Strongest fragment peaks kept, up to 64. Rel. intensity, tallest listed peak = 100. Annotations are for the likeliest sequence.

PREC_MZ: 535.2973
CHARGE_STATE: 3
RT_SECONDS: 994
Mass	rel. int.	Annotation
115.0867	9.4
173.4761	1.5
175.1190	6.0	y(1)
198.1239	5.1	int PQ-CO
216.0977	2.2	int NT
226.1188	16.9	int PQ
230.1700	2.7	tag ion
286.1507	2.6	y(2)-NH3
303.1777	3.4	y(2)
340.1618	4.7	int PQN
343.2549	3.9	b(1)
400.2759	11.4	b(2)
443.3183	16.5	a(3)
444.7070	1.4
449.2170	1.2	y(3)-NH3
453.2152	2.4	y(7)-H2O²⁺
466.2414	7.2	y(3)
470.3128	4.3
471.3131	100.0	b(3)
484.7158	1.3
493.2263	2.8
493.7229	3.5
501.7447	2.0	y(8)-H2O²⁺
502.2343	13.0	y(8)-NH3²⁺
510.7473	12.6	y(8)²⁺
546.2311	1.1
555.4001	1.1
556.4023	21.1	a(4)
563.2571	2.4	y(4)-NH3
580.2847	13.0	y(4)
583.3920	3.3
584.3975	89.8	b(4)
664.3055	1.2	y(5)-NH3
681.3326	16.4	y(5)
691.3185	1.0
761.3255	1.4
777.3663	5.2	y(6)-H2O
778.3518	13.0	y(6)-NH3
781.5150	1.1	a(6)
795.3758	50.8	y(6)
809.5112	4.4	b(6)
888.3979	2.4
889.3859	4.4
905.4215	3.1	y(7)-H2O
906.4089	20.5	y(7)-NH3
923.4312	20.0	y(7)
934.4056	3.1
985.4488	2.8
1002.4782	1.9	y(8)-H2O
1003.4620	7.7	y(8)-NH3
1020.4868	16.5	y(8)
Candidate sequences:
* (tmt)-LGAIPQNTNYQR (confidence 0.99)
Calculated monoisotopic mass: 1602.8681 Da
Mass error: +1.2 ppm
Bonds covered: 11 of 11
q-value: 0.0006
Neutral mass: 1602.870 Da
Order not shown by the fragments: none

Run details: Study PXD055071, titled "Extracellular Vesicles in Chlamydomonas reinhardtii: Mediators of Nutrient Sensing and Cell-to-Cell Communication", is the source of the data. Species sampled: Chlamydomonas reinhardtii. The study examines extracellular vesicles released by the green microalga Chlamydomonas reinhardtii at different growth stages and under nitrogen depletion. EV proteomes were compared across logarithmic growth, nitrogen depletion and plateau (stationary) stage cultures, each in triplicate. Cells grown in TAP or nitrogen-free TAP under continuous light at 25 °C; extracellular vesicles isolated from culture medium and proteins analysed by LC-MS/MS on an Orbitrap Fusion. Conditions of this sample: material: extracellular vesicles from culture medium. For digestion, trypsin was used. MS/MS on Orbitrap Fusion, fragmentation by HCD.